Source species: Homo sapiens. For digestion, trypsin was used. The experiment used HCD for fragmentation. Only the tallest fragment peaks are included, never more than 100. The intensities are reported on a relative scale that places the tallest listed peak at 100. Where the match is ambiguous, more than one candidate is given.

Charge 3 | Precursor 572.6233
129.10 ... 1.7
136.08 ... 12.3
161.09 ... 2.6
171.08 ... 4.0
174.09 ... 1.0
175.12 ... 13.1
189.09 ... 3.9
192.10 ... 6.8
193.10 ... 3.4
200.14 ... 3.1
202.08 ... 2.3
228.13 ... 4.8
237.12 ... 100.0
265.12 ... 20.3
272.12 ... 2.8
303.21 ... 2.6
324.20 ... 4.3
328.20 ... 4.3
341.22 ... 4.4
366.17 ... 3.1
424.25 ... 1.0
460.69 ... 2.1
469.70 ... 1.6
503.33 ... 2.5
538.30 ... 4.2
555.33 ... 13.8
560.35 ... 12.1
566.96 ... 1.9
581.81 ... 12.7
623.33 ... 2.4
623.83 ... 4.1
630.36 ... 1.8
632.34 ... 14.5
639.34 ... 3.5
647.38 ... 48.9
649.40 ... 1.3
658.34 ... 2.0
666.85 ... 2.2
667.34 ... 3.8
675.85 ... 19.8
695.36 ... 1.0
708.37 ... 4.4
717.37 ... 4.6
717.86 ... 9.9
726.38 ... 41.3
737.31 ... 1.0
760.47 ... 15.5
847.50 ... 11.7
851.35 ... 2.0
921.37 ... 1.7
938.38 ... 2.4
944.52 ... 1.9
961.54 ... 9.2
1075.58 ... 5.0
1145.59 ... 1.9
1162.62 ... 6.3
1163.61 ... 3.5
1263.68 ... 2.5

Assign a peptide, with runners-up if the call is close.
TYTSTSNNSISGSLKR [0.99]

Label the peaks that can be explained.
175.12,y1+
303.21,y2+
503.33,y4+
560.35,y5+
647.38,y6+
324.20,y6++
760.47,y7+
847.50,y8+
424.25,y8++
961.54,y9+
1075.58,y10+
538.30,y10++
1162.62,y11+
581.81,y11++
1263.68,y12+
632.34,y12++
675.85,y13++
726.38,y14++
265.12,b2+
366.17,b3+
200.14,y3-NH3++
630.36,y6-NH3+
944.52,y9-NH3+
1145.59,y11-NH3+
623.33,y12-H2O++
623.83,y12-NH3++
666.85,y13-H2O++
667.34,y13-NH3++
717.37,y14-H2O++
717.86,y14-NH3++
737.31,b7-H2O+
851.35,b8-H2O+
938.38,b9-H2O+
237.12,a2+
161.09,internal TS-CO
171.08,internal TS-H2O
189.09,internal TS
202.08,internal SN
136.08,immonium Y

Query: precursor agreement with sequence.
theoretical_mz=572.6235; error=-0.3 ppm.

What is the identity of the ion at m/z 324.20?
The ion y6++ gives the peak at m/z 324.20; it corresponds to the last 6 residues (SGSLKR), charge 2+.